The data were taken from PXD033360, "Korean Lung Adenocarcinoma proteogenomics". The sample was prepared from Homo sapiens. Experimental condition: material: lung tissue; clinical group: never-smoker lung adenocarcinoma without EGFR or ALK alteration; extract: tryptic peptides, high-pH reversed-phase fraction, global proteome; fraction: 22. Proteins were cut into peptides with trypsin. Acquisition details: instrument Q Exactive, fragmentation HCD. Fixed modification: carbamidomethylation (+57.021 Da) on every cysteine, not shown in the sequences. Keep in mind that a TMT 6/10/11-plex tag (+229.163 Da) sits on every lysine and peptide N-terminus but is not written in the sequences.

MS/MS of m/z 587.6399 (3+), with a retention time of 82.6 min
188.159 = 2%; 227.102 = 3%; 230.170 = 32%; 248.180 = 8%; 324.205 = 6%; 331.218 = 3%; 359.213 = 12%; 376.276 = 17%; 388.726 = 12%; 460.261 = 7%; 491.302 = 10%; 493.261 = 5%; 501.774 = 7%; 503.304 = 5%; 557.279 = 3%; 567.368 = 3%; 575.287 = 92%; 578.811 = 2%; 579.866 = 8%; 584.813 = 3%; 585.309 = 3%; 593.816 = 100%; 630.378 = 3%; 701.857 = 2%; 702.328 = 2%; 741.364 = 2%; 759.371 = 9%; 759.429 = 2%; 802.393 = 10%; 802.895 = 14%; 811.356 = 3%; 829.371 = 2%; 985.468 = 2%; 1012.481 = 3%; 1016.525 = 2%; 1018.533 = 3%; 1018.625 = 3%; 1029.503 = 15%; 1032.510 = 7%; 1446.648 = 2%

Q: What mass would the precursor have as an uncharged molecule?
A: Take the m/z, subtract 1.00728, multiply what remains by 3, and you get 1759.898 Da.

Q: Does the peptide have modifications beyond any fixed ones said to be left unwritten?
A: None to report.

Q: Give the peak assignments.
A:
m/z 227.102: internal-PE
m/z 230.170: tag ion
m/z 324.205: y3++
m/z 331.218: a1+
m/z 359.213: b1+
m/z 376.276: y1+
m/z 388.726: y4++
m/z 460.261: b2+
m/z 491.302: y2+
m/z 493.261: y6-NH3++
m/z 501.774: y6++
m/z 557.279: b3-H2O+
m/z 575.287: b3+
m/z 584.813: y8-H2O++
m/z 585.309: y8-NH3++
m/z 593.816: y8++
m/z 630.378: y3-NH3+
m/z 701.857: y10++
m/z 741.364: b5-H2O+
m/z 759.371: b5+
m/z 985.468: b7+

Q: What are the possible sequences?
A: ETDPSPEERDK (prob. 99%)

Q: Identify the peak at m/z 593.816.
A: That's y8++ at m/z 593.816, in other words the last 8 residues (PSPEERDK), charge 2+.